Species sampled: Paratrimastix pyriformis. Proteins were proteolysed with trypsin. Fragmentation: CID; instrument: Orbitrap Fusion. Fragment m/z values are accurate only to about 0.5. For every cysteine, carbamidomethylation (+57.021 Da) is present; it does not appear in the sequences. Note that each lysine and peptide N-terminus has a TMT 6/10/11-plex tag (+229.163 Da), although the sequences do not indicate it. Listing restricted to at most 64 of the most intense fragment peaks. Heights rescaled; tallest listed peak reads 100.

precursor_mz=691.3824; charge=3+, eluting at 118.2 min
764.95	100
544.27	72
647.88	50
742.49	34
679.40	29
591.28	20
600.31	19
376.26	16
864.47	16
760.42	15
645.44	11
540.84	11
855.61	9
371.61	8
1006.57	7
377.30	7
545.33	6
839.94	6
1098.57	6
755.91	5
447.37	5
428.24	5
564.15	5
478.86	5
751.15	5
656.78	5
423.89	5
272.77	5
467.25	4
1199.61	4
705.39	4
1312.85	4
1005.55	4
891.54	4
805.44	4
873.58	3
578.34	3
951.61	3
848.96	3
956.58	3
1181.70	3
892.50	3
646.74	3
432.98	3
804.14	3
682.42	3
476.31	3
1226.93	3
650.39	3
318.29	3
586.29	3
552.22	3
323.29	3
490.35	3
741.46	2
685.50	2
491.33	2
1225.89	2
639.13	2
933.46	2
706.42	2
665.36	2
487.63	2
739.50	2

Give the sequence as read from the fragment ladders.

The precursor sits at m/z 691.3824 with charge 3+, so the neutral mass is 2071.125 Da.

The y ladder begins at 19.018 (water plus a proton) and is read from the C-terminus:
y1 376.26: +357.24 = K(+229.16)
y2 447.37: +71.11 = A
y3 544.27: +96.90 = P
y4 645.44: +101.17 = T
y5 760.42: +114.98 = D
y6 873.58: +113.16 = L/I
What remains between the final y ion and the whole peptide (MH+)? 1198.55 = an open gap

b series, reading in from the N-terminus, initial value a proton (1.007):
b ion 650.39: +649.38 = an open gap
b ion 864.47: +214.08 = a mass that would fit D + V, or L/I + T
b ion 951.61: +87.14 = S
b ion 1098.57: +146.96 = F
b ion 1199.61: +101.04 = T

From these steps alone: {649.38}{214.08}SFTLDTPAK. L stands for leucine or isoleucine, which have the same mass.

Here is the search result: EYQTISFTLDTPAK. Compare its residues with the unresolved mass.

Gap 649.38 -> [TMT6plex]-EYQ (649.327)
Gap 214.08 -> TI (214.132)
The whole peptide comes to 2071.124 Da, against 2071.125 measured.

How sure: 99%
Peaks accounted for: y1+ 376.26, y2+ 447.37, y3+ 544.27, y4+ 645.44, y5+ 760.42, y6+ 873.58, b3+ 650.39, b5+ 864.47, b6+ 951.61, b7+ 1098.57, b8+ 1199.61, b8++ 600.31, b11++ 764.95, y5-H2O+ 742.49, y6-H2O+ 855.61, y7-H2O+ 956.58, b6-H2O+ 933.46, b7-H2O++ 540.84, b8-H2O++ 591.28, b9-H2O++ 647.88, b10-H2O++ 705.39, b11-H2O++ 755.91, b13-H2O++ 839.94, y3+ M+1 545.33